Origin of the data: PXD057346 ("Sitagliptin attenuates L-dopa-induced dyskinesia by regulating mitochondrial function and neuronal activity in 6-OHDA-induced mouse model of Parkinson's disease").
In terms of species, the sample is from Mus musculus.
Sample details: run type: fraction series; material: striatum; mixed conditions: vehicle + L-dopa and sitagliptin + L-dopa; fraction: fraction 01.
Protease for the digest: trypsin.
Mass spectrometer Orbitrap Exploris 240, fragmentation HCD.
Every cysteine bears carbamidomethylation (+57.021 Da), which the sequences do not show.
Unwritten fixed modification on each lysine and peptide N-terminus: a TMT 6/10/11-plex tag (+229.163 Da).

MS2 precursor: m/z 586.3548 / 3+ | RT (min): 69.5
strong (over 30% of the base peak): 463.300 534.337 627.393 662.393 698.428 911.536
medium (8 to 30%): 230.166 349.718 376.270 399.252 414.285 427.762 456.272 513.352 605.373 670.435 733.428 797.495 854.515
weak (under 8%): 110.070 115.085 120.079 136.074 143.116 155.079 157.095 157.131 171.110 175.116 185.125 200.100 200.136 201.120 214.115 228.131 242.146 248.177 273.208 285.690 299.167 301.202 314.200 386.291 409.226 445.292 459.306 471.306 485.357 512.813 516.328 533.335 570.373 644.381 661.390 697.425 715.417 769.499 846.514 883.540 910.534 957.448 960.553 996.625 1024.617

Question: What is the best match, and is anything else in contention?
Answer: ALVGGAVGGLAGAASK
Confidence: secure

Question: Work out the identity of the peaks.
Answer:
- y1 +K, 376.270
- y2 +S, 463.300
- y3 +A, 534.337
- y4 +A, 605.373
- y5 +G, 662.393
- y6 +A, 733.428
- y7 +L, 846.514
- y9 +GG, 960.553
- b1 +A, 301.202
- b2 +L, 414.285
- b3 +V, 513.352
- b4 +G, 570.373
- b5 +G, 627.393
- b6 +A, 698.428
- b7 +V, 797.495
- b8 +G, 854.515
- b9 +G, 911.536
- b10 +L, 1024.617
- y2-H2O, 445.292
- y3-H2O, 516.328
- y5-H2O, 644.381
- y6-H2O, 715.417
- a1, 273.208
- a2, 386.291
- a3, 485.357
- a6, 670.435
- a7, 769.499
- a9, 883.540
- a10, 996.625
- internal-AV-CO, 143.116
- internal-VG, 157.095
- internal-LA-CO, 157.131
- internal-AV, 171.110
- internal-LA, 185.125
- internal-AGA, 200.100
- internal-VGG, 214.115
- internal-GAV, 228.131
- internal-GLA, 242.146
- internal-GGLA, 299.167
- cleaved tag, 230.166

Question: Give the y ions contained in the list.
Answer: y1, y2, y3, y4, y5, y6, y7 and y9.

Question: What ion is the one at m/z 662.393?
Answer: mz=662.393; ion=y5; description=the last 5 residues (GAASK), charge 1+